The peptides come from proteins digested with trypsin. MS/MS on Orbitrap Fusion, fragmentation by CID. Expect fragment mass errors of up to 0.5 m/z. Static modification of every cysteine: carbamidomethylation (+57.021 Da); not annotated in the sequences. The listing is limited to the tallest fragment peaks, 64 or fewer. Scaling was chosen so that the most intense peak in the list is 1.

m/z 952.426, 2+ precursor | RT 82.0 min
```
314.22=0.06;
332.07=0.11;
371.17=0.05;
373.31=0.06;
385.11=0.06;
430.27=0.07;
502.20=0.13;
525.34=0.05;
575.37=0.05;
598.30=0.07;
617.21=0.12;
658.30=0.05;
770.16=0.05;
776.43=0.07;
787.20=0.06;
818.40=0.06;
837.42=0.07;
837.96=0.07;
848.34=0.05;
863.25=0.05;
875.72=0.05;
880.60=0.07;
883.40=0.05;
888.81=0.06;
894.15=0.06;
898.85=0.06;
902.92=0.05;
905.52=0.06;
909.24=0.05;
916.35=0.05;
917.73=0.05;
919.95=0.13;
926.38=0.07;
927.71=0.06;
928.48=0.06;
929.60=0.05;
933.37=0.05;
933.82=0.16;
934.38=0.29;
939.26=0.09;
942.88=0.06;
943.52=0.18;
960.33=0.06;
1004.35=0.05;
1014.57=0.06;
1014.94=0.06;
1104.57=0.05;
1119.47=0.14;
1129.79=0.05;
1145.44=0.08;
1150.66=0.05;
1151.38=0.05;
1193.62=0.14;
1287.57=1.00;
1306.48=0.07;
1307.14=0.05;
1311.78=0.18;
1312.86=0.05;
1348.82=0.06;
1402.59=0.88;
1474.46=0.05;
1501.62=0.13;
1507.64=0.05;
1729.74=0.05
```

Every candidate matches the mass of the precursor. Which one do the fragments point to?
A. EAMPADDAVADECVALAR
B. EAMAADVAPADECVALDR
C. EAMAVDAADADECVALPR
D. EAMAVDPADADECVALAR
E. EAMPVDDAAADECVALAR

D, i.e. EAMAVDPADADECVALAR.

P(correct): 0.99
Annotation: b3-H2O = 314.22 | b3 = 332.07 | b4-H2O = 385.11 | y4 = 430.27 | b5 = 502.20 | b6 = 617.21 | y7 = 818.40 | y8-NH3 = 916.35 | y8 = 933.37 | precursor-H2O++ = 943.52 | y10 = 1119.47 | y12 = 1287.57 | y13 = 1402.59 | b14 = 1474.46 | y14 = 1501.62 | b17 = 1729.74